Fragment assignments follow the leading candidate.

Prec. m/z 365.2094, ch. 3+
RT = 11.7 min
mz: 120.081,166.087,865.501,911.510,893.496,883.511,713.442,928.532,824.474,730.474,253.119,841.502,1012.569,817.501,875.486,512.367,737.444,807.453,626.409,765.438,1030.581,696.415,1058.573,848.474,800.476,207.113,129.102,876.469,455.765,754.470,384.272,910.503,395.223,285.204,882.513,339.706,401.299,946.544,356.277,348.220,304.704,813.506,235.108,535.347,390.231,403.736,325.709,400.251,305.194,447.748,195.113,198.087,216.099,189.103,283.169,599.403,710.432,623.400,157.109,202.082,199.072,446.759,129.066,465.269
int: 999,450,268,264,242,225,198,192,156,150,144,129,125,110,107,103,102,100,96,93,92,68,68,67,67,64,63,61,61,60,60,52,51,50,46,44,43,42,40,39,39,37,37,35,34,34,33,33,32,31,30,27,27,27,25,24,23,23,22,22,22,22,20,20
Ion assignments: 166.09 -> y1+, 253.12 -> y2+, 285.20 -> b2+, 384.27 -> b3+, 512.37 -> b4+, 626.41 -> b5+, 713.44 -> b6+, 841.50 -> b7+, 928.53 -> b8+, 235.11 -> y2-H2O+, 304.70 -> b5-H2O++, 305.19 -> b5-NH3++, 696.42 -> b6-NH3+, 348.22 -> b6-H2O++, 824.47 -> b7-NH3+, 911.51 -> b8-NH3+, 455.77 -> b8-H2O++, 356.28 -> a3+, 813.51 -> a7+, 198.09 -> internal SQ-H2O, 202.08 -> internal NS, 216.10 -> internal SQ, 120.08 -> Imm-F
Interpretation: RKVKNSQSF
Assignment confidence: 0.99
Formula: C47H80N16O14; Monoisotopic mass: 1092.6040 Da; Error: +2.2 ppm; Share of listed intensity explained: 54%; Cleavages seen: 7 of 8; Protein match: Alpha-soluble NSF attachment protein (NAPA, P54920); Protein positions: 19-27; Protein's organism: Homo sapiens; Order not shown by the fragments: R1-K2

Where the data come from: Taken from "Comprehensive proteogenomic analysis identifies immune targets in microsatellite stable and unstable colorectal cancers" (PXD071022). The sample derives from Homo sapiens. Experimental condition: material: primary tumor tissue (colon); clinical group: colorectal adenocarcinoma; extract: HLA class I peptides (W6/32 immunoprecipitation). Prep note: protease digestion skipped. The instrument in this experiment was Orbitrap Ascend.